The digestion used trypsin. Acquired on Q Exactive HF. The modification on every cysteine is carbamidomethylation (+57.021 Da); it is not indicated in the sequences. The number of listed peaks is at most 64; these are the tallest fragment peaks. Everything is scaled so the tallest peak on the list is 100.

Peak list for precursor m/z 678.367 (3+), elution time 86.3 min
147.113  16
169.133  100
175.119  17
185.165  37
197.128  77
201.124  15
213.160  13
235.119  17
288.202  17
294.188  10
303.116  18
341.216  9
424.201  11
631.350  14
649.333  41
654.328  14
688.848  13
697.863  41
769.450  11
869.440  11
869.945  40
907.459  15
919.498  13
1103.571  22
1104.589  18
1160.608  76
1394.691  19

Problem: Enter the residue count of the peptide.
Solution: Peptide length = 19 residues.

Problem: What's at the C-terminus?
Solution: Arginine, R.

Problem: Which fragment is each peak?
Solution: 175.119 y1 | 631.350 y6 | 907.459 y8 | 1103.571 y10 | 1160.608 y11 | 649.333 y12(2+) | 1394.691 y13 | 697.863 y13(2+) | 869.440 y16(2+) | 197.128 b2 | 688.848 y13-18(2+) | 169.133 a2 | 185.165 internal VL-28 | 213.160 internal VL | 235.119 internal PH

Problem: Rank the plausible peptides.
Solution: VPVLETPHGPVFESNAIAR (very high)